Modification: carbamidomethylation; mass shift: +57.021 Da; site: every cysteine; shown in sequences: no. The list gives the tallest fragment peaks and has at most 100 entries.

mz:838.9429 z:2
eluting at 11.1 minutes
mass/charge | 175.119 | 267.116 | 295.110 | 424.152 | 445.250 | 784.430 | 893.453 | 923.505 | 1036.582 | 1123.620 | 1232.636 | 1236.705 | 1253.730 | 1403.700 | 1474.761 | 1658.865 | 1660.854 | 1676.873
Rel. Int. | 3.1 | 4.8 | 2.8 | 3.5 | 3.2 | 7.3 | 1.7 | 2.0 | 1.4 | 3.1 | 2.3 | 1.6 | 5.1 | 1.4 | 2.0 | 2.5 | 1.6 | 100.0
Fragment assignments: 175.119 -> y1, 445.250 -> y4, 784.430 -> y7, 1253.730 -> y11, 295.110 -> b2, 424.152 -> b3, 893.453 -> b7, 1232.636 -> b10, 1403.700 -> b12, 923.505 -> y8-17, 1036.582 -> y9-17, 1123.620 -> y10-17, 1236.705 -> y11-17, 267.116 -> a2, 1676.873 -> p
Plausible peptides:
#1 MYELSLRPIEGNVR, 90%
Molecular formula: C73H121N21O22S | Mass error: -0.2 ppm | Matched intensity: 96% | Bonds covered: 6 of 13 | Stretches of unproven order: M1-Y2, L4-R7, P8-E10, G11-N12

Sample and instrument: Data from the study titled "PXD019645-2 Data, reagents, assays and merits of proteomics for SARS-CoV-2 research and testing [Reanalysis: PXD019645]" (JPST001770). Digestion was done with trypsin. The instrument was Orbitrap Fusion Lumos.